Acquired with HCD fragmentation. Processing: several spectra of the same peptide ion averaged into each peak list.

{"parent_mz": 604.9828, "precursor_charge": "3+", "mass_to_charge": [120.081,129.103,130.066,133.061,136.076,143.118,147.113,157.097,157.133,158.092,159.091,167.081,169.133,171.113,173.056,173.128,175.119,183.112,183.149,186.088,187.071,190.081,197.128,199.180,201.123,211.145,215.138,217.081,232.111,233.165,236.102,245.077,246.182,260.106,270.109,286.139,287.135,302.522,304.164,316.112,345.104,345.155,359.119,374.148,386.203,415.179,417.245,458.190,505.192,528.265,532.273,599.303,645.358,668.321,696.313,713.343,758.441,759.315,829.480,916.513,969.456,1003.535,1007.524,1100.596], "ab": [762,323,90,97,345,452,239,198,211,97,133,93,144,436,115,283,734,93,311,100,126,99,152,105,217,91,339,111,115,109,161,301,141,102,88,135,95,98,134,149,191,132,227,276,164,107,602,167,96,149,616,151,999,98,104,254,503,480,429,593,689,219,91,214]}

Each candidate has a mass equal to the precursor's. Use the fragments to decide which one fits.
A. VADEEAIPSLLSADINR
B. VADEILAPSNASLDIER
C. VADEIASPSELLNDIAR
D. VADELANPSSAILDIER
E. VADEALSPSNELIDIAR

Final answer: D, VADELANPSSAILDIER. Matched ions (b and y): 4 for A, 9 for B, 6 for C, 16 for D and 6 for E.

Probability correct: 99%
Ion assignments: a2 = 143.118, y1-NH3 = 158.092, b2 = 171.113, y1 = 175.119, int AN = 186.088, int AD = 187.071, int DE-CO = 217.081, int DE = 245.077, b3 = 286.139, y2-NH3 = 287.135, y2 = 304.164, int ADE = 316.112, b4 = 415.179, y3 = 417.245, b5 = 528.265, y4 = 532.273, b6 = 599.303, y5 = 645.358, b7-NH3 = 696.313, b7 = 713.343, y6 = 758.441, y7 = 829.480, y8 = 916.513, y9 = 1003.535, y10 = 1100.596